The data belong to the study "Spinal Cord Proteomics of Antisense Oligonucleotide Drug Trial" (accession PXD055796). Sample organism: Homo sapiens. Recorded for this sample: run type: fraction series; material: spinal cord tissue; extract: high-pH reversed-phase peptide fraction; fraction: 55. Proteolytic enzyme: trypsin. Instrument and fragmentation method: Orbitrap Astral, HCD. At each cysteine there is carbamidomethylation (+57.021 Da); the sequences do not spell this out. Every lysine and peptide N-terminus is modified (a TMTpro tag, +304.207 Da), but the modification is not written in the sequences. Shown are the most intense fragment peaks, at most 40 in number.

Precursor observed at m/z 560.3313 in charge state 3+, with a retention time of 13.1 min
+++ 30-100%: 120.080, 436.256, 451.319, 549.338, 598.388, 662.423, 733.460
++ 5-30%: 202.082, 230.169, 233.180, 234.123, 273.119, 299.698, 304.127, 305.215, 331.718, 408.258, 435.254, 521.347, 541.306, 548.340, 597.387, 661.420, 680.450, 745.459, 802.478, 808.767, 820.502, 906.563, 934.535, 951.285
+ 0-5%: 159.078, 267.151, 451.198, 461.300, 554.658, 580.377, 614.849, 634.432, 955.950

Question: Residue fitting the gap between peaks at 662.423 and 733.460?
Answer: Gap 71.037: alanine (A), residue mass 71.037.

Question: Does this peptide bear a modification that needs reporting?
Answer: None to report.

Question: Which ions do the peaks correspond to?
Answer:
* 120.080 = immonium F
* 159.078 = internal AS
* 202.082 = internal SN
* 273.119 = internal ASN
* 299.698 = y2++
* 305.215 = tag ion
* 408.258 = a1
* 436.256 = b1
* 451.319 = y1
* 521.347 = a2
* 549.338 = b2
* 554.658 = parent-NH3+++
* 580.377 = y2-H2O
* 598.388 = y2
* 634.432 = a3
* 662.423 = b3
* 733.460 = b4
* 745.459 = y3
* 802.478 = b5-H2O
* 934.535 = b6

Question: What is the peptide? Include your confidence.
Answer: MILASNFFK
Reliability: 0.99

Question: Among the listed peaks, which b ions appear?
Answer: b1, b2, b3, b4 and b6.